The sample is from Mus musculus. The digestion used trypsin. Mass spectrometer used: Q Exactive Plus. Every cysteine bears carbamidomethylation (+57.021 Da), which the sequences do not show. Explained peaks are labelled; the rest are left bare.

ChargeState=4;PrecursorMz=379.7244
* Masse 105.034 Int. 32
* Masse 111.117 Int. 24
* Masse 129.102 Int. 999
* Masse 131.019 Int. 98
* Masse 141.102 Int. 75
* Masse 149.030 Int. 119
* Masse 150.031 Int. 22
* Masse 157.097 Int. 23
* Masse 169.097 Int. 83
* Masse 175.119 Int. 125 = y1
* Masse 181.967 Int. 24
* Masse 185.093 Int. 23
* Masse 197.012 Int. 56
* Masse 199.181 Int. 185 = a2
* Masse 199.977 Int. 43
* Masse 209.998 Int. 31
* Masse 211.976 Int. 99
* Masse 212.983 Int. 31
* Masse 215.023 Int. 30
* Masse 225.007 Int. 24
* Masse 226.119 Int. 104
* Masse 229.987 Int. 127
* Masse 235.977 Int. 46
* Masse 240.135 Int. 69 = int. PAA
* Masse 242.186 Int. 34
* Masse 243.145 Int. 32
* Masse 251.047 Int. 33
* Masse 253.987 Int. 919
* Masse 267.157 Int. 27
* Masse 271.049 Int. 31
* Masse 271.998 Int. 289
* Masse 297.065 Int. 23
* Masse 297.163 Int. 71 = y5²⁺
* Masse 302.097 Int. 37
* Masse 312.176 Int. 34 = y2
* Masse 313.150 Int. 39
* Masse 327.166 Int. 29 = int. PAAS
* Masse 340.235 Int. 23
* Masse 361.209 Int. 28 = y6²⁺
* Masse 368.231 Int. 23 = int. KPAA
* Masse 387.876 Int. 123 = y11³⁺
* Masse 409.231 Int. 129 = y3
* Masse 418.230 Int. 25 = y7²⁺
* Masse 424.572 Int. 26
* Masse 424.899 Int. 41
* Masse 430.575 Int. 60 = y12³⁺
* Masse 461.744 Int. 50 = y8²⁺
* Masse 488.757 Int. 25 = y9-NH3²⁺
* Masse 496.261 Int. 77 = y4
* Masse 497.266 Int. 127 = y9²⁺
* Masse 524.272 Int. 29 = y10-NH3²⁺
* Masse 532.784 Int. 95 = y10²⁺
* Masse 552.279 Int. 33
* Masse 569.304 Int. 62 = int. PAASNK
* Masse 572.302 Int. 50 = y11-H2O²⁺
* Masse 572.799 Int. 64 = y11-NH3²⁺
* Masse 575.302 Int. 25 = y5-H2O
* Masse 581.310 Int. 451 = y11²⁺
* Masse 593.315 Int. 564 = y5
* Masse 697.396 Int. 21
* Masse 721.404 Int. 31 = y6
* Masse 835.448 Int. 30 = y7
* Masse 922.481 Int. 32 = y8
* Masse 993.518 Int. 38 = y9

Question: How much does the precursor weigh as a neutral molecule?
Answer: The calculation (m/z − 1.00728) × 4 returns 1514.868 Da.

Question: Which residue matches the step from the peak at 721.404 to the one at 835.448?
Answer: Observed 114.044, residue mass 114.043, matched to asparagine (N).

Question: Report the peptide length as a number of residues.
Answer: Length: 14 residues.

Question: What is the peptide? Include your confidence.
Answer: LIKPAASNKPSPHR
Confidence: 99%

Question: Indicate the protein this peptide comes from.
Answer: Centrosomal protein of 162 kDa (Cep162, Q6ZQ06), residues 560 to 573.

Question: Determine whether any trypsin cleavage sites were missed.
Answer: Zero.

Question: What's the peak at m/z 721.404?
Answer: m/z: 721.404 | Ion: y6 | Description: the last 6 residues (KPSPHR), charge 1+

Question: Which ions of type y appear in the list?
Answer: y1, y2, y3, y4, y5, y6, y7, y8, y9, y10, y11 and y12.